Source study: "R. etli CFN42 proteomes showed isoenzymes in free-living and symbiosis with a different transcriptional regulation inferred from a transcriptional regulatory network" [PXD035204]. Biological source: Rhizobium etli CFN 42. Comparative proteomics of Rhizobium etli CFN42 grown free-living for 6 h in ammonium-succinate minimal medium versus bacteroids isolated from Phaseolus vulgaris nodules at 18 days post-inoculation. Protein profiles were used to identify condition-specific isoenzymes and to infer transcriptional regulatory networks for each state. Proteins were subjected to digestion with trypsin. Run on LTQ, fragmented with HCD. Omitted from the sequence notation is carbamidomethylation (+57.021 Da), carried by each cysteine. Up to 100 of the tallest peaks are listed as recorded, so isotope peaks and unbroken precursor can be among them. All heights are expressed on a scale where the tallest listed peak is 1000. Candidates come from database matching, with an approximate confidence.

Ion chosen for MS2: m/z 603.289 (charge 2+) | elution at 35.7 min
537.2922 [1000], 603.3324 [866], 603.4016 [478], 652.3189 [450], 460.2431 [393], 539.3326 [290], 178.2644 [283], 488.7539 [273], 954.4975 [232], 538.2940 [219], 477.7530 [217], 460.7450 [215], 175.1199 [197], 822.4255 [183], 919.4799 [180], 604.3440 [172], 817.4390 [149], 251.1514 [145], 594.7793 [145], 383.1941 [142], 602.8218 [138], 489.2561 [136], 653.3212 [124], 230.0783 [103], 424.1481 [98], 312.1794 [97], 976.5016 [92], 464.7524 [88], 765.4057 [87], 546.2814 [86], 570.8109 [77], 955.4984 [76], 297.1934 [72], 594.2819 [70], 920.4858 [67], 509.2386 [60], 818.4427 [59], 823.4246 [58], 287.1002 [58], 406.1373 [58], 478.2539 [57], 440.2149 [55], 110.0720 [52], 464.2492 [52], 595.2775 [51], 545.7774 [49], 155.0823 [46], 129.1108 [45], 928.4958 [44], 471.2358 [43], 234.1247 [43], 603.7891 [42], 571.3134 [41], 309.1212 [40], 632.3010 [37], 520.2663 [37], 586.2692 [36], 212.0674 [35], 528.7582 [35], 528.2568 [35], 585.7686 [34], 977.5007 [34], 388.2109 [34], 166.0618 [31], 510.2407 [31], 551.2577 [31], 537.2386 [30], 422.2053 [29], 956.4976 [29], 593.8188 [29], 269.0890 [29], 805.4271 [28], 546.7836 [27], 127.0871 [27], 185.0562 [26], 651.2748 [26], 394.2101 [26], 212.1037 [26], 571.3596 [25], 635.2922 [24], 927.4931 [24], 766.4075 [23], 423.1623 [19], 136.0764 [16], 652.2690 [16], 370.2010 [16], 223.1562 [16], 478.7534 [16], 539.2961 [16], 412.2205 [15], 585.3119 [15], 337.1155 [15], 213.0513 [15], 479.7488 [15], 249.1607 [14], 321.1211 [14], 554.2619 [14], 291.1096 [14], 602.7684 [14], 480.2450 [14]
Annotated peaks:
110.0720,imm(H)
127.0871,internal-GP-CO
155.0823,internal-GP
175.1199,y_1
212.0674,b_2-H2O
212.1037,internal-GPG
213.0513,b_2-NH3
230.0783,b_2
269.0890,b_3-H2O
287.1002,b_3
312.1794,y_2
383.1941,internal-PGID
423.1623,b_5-H2O
424.1481,b_5-NH3
460.2431,y_8^2
460.7450,y_8^2 isotope
479.7488,y_9-H2O^2
480.2450,internal-PGIDP
488.7539,y_9^2
489.2561,y_9^2 isotope
520.2663,y_4-NH3
537.2386,b_6-NH3
537.2922,y_4
538.2940,y_4 isotope
539.2961,y_4 2nd isotope
545.7774,y_10^2
554.2619,b_6
594.2819,prec-H2O^2
594.7793,prec-NH3^2
595.2775,prec-NH3^2 isotope
635.2922,y_5-NH3
651.2748,b_7-H2O
652.3189,y_5
653.3212,y_5 isotope
765.4057,y_6
766.4075,y_6 isotope
822.4255,y_7
823.4246,y_7 isotope
919.4799,y_8
920.4858,y_8 isotope
976.5016,y_9
977.5007,y_9 isotope
Peptide call: DNGPGIDPQHR
Est. probability: 0.99
Formula: C49H76N18O18
Calculated mass: 1204.5585 Da
Intensity explained: 51%
Source protein: histidine kinase (RHE_CH00624, Q2KCJ6)
Position in protein: 291-301
Species: Rhizobium etli
Observed mass: 1204.563 Da